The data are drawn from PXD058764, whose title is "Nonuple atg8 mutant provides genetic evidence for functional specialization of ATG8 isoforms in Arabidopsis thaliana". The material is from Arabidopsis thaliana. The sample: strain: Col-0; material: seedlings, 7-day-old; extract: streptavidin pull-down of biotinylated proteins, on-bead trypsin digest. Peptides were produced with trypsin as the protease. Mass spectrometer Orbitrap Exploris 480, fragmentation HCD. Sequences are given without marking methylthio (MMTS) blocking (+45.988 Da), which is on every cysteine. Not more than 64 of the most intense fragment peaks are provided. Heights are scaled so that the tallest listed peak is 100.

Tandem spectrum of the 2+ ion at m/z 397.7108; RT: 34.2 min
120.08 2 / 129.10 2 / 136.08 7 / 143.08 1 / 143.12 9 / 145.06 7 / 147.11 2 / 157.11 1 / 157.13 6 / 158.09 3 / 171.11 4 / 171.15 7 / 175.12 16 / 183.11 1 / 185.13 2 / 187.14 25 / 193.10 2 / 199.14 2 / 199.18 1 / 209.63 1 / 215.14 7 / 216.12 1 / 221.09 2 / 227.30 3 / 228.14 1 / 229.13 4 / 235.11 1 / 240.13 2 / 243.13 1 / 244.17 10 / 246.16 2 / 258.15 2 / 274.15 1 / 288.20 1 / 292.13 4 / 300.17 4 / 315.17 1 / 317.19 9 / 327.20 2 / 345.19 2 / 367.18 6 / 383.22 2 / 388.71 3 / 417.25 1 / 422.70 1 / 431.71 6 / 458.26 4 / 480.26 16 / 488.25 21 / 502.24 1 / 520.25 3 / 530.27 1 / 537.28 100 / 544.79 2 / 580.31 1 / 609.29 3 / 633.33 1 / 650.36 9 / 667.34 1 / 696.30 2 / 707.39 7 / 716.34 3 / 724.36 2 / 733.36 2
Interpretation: SGIGYAAR (99%)
Elemental formula: C34H55N11O11; Precursor mass error: -1.5 ppm; Bonds covered: 7 of 7
Matched peaks:
| m/z | ion |
|---|---|
| 175.12 | y1 |
| 246.16 | y2 |
| 317.19 | y3 |
| 480.26 | y4 |
| 537.28 | y5 |
| 650.36 | y6 |
| 707.39 | y7 |
| 145.06 | b2 |
| 258.15 | b3 |
| 315.17 | b4 |
| 157.11 | y1-H2O |
| 158.09 | y1-NH3 |
| 229.13 | y2-NH3 |
| 300.17 | y3-NH3 |
| 520.25 | y5-NH3 |
| 633.33 | y6-NH3 |
| 240.13 | b3-H2O |
| 388.71 | precursor-H2O++ |
| 143.08 | internal AA |
| 143.12 | internal GI-CO |
| 171.11 | internal GI |
| 193.10 | internal GY-CO |
| 221.09 | internal GY |
| 228.14 | internal GIG |
| 235.11 | internal YA |
| 292.13 | internal GYA |
| 136.08 | imm(Y) |